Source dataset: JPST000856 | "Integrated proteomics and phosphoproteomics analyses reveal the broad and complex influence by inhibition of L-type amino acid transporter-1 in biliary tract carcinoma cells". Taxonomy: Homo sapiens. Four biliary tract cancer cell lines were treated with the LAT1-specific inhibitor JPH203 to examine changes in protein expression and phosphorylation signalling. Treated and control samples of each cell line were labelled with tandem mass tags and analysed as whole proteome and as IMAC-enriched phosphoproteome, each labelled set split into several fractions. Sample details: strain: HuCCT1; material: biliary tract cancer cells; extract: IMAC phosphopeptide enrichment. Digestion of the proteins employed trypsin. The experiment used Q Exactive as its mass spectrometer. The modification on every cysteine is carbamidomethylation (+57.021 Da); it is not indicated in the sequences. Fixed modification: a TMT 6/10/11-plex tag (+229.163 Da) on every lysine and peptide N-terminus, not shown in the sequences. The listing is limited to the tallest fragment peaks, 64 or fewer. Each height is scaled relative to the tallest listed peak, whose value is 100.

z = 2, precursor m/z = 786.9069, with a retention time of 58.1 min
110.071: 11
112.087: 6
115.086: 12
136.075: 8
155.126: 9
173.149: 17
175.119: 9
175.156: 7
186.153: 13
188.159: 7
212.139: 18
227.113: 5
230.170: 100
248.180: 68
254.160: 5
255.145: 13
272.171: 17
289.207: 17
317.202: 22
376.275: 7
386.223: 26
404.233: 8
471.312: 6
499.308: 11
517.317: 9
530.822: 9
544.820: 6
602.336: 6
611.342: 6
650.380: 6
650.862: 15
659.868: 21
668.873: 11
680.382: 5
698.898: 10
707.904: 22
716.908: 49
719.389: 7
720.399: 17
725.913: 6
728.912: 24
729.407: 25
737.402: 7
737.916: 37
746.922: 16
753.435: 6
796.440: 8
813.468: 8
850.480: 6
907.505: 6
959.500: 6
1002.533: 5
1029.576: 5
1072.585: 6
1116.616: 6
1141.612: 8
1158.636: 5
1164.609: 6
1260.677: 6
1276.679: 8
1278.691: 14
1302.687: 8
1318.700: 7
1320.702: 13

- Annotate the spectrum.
  112.087 = R-NH3 immonium, 136.075 = Y immonium, 175.119 = y1+, 230.170 = cleaved tag, 254.160 = y2-H2O+, 255.145 = y2-NH3+, 272.171 = y2+, 289.207 = a1+, 317.202 = b1+, 386.223 = b2-H2O+, 404.233 = b2+, 499.308 = b3-H2O+, 517.317 = b3+, 602.336 = b10-H3PO4++, 650.862 = b11-H3PO4++, 680.382 = b4+, 719.389 = b5-H2O+, 737.402 = b5+, 737.916 = precursor-H3PO4++, 850.480 = b6+, 907.505 = b7+, 1158.636 = y11-H3PO4+

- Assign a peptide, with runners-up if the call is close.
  {"SSLYGLGAS[+79.9663]RPR": "fairly confident, 95%"}

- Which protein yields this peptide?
  Keratin, type II cytoskeletal 7 (KRT7, P08729), residues 37 to 48.

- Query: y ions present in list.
  y1 and y2.